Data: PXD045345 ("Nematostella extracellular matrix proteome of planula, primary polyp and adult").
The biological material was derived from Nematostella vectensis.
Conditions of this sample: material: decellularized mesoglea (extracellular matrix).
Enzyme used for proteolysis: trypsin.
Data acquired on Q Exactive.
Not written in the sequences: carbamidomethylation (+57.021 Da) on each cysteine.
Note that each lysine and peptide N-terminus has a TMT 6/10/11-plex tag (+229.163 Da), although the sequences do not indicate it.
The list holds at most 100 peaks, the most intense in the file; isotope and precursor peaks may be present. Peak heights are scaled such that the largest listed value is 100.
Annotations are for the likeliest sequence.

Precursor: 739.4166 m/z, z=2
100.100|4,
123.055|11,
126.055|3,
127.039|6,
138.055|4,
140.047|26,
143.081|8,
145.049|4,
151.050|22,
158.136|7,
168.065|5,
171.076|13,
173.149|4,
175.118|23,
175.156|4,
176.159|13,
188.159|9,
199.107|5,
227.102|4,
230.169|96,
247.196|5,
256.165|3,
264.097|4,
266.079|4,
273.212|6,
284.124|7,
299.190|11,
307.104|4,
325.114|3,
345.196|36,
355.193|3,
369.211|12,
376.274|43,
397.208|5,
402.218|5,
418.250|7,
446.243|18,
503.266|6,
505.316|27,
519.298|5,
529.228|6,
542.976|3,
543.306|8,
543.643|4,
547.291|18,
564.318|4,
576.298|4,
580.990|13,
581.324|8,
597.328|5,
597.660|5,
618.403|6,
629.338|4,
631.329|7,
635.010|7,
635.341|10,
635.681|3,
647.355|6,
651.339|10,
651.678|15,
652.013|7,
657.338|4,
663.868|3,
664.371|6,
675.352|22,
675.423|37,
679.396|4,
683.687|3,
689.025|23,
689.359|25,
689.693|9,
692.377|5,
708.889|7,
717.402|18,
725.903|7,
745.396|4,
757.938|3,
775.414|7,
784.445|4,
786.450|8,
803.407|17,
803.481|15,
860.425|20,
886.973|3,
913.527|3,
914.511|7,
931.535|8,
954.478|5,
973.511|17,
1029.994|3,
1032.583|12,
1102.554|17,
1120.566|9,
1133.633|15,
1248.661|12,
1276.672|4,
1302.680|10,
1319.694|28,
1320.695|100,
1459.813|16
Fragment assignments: y1 +K (376.27), y2 +E (505.32), y3 +I (618.40), y4 +G (675.42), y5 +Q (803.48), y6 +Q (931.54), y7 +T (1032.58), y8 +T (1133.63), b1 +D (345.20), b2 +T (446.24), b3 +T (547.29), b4 +Q (675.35), b5 +Q (803.41), b6 +G (860.43), b7 +I (973.51), b8 +E (1102.55), y5-NH3 (786.45), y6-H2O (913.53), y6-NH3 (914.51), b4-H2O (657.34), a2 (418.25), a3 (519.30), a4 (647.36), a5 (775.41), cleaved tag (230.17)
Top candidate: DTTQQGIEK - 99%
Mods: only the fixed ones
Intensity explained: 41%
Bond coverage: 8 of 8
From protein: Prosaposin (NEMVEDRAFT_v1g244035, A7SAT7)
Organism: Nematostella vectensis
Measured neutral mass: 1476.819 Da
Stretches of unproven order: none